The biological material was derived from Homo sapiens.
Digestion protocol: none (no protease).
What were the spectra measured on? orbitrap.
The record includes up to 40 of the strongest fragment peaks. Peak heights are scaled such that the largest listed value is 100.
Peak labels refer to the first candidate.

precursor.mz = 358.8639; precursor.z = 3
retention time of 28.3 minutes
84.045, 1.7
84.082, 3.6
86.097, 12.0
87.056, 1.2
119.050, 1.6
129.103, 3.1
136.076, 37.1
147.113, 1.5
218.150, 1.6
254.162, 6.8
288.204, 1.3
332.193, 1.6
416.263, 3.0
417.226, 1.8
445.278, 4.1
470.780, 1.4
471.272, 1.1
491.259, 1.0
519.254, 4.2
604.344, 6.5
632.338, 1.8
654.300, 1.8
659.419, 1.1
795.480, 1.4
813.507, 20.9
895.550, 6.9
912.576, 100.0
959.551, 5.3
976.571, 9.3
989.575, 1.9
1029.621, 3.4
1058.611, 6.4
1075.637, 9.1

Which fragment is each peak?
imm(Q-17) 84.045, imm(L/I) 86.097, imm(N) 87.056, imm(Y) 136.076, b2 254.162, y2 288.204, y4 416.263, b3 417.226

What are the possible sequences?
RPYNQGARL
Assignment confidence: 95%

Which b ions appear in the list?
b2 and b3.

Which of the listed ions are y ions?
y2 and y4.

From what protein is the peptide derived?
Methylthioribose-1-phosphate isomerase (MRI1, Q9BV20), residues 203 to 211.

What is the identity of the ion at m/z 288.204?
You are looking at y2 at m/z 288.204, which corresponds to the last 2 residues (RL), charge 1+.